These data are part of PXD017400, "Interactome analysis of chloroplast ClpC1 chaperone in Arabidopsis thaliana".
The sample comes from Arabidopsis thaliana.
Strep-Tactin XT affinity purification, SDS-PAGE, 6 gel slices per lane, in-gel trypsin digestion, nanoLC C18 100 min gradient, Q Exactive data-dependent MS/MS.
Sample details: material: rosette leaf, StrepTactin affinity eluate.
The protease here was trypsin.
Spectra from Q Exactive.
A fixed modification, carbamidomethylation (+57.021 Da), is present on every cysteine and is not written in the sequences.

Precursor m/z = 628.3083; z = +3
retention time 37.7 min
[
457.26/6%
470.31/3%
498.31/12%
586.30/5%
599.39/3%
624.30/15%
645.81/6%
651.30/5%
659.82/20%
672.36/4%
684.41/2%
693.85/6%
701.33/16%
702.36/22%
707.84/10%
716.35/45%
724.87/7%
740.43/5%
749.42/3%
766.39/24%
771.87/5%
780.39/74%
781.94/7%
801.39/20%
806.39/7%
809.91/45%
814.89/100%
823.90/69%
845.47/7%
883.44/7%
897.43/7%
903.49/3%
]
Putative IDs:
1) RAASAEDNFERALQSFA	high, 99%
Molecular formula: C80H123N25O28; Theoretical neutral mass: 1881.8969 Da; Explained intensity: 66%; Source protein: Coatomer subunit epsilon-1 (At1g30630, Q9SA78); Taxon: Arabidopsis thaliana; Measured neutral mass: 1881.903 Da
Identified fragments: 457.26 = b5; 586.30 = b6; 624.30 = b11^2+; 651.30 = b12-NH3^2+; 659.82 = b12^2+; 701.33 = b7; 707.84 = b13-NH3^2+; 716.35 = b13^2+; 771.87 = b14-NH3^2+; 780.39 = b14^2+; 814.89 = b15-H2O^2+; 823.90 = b15^2+; 897.43 = b16^2+